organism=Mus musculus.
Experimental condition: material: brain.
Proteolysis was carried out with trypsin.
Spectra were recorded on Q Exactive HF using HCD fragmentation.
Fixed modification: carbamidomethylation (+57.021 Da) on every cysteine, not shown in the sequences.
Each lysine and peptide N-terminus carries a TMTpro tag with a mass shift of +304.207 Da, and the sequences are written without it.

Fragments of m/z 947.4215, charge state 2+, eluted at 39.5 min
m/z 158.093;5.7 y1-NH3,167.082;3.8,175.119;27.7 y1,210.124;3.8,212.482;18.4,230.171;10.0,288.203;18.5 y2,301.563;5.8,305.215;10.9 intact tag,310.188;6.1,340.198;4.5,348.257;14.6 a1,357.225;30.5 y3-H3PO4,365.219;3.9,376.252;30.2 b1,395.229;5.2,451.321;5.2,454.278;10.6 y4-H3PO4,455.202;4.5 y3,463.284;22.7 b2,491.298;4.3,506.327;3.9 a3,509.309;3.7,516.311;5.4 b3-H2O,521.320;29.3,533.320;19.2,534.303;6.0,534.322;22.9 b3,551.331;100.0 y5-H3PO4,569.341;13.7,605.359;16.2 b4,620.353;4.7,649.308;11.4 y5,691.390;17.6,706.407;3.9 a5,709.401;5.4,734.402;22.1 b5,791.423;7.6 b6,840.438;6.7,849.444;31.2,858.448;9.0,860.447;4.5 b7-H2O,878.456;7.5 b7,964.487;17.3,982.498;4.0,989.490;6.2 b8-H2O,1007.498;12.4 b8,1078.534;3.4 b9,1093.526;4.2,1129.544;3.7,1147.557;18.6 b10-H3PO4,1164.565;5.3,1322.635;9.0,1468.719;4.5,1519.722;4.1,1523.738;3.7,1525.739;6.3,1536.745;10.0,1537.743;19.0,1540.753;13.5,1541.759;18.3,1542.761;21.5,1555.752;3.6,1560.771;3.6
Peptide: ASAAEGSEAS[Phospho]PPS[Phospho]LR
Estimated confidence: firm
Modified residues: phosphorylation on S10 and phosphorylation on S13
Elemental formula: C66[13C]7H123N19[15N]2O33P2
Explained intensity: 53%
Bonds covered: 13 of 14
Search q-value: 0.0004
From protein: Kelch repeat and BTB domain-containing protein 11 (Kbtbd11, Q8BNW9)
Protein positions: 61-75
Neutral mass: 1892.828 Da
Residues whose order the peaks leave open: none